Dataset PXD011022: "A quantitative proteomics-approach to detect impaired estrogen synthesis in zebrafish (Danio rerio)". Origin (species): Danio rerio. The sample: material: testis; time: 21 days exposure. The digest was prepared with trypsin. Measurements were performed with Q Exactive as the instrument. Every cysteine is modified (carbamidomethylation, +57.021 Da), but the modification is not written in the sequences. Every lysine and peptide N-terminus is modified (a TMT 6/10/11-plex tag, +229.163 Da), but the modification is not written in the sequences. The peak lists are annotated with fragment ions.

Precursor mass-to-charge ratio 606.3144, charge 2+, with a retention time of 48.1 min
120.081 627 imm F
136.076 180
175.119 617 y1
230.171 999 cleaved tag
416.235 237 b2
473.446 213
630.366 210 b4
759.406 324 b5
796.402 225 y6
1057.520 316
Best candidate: GELTEMFR
Confidence in the match: 99%
Elemental formula: C50[13C]4H87N12[15N]O16S
Calculated mass: 1210.6219 Da
Precursor error: -6.3 ppm
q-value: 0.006
Protein's organism: Danio rerio
Observed mass: 1210.614 Da
Order not fixed by the main ion series: G1-E2, L3-T4, M6-F7